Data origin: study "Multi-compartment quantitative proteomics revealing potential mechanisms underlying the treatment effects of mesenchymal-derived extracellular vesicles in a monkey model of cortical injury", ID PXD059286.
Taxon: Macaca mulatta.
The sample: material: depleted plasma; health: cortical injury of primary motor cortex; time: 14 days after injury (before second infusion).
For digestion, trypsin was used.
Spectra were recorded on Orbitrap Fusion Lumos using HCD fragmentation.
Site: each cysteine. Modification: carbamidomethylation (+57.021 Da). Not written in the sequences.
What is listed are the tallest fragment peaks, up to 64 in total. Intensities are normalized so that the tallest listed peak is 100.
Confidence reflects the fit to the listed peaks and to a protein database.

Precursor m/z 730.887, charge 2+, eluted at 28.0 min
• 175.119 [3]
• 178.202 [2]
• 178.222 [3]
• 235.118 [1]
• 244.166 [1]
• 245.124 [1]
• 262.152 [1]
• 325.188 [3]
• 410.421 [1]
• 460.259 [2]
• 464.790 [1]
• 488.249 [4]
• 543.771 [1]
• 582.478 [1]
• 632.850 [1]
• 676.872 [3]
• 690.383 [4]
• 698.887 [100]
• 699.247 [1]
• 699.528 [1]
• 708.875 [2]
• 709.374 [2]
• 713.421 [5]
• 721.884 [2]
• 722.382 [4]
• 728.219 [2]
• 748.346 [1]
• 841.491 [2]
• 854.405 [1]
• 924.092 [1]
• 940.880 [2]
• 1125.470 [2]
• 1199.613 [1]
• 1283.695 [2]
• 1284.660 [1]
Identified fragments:
m/z 175.119: y1
m/z 245.124: y2-NH3
m/z 262.152: y2
m/z 543.771: b10(2+)
m/z 698.887: parent-CH4SO(2+)
m/z 713.421: y6
m/z 721.884: parent-H2O(2+)
m/z 722.382: parent-NH3(2+)
m/z 748.346: b7
m/z 841.491: y7
m/z 1199.613: b11
Sequences that fit:
1) TSAGM(+15.99)RQPQLISR (highly likely)
Modifications: oxidation on M5
Measured neutral mass: 1459.759 Da
Order not shown by the fragments: T1-R6, P8-L10